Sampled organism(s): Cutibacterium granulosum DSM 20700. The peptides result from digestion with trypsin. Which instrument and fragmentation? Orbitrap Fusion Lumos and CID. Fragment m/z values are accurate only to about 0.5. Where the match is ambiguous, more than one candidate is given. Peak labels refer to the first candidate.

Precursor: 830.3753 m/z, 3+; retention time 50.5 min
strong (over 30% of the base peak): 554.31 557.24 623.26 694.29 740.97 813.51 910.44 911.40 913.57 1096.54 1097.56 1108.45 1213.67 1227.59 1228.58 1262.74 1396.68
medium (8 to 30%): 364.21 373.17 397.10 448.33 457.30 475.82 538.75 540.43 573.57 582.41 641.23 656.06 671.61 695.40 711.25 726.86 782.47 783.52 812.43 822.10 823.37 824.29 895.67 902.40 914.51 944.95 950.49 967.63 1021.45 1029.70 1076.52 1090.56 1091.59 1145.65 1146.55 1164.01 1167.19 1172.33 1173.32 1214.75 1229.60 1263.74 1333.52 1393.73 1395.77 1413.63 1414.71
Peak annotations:
  557.24 y4+
  694.29 y5+ +H
  823.37 y6+ +E
  910.44 y7+ +S
  1096.54 y8+ +W
  1227.59 y9+ +M
  1413.63 y11+ +SV
  1167.19 y20++
  782.47 b8+
  913.57 b9+ +M
  457.30 b9++
  1076.52 b10+ +Y
  538.75 b10++
  582.41 b11++ +S
  1262.74 b12+ +V
  1393.73 b13+ +M
  1090.56 b19++
  1172.33 b20++ +Y
  573.57 b11-H2O++
  695.40 y5+ 13C
  783.52 b8+ 13C
  824.29 y6+ 13C
  911.40 y7+ 13C
  914.51 b9+ 13C
  1097.56 y8+ 13C
  1228.58 y9+ 13C
  1263.74 b12+ 13C
Candidate: RPTGGELAMYSVMWSEHC(+57.02)SYK (prob. 0.99)
Mods: carbamidomethylation on C18
Molecular formula: C108H161N29O33S3
Theoretical neutral mass: 2488.0974 Da
Cleavages seen: 13 of 20
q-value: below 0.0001
Species: Cutibacterium granulosum
Precursor neutral mass: 2488.104 Da
Order taken from the database: P2-A8, C18-S19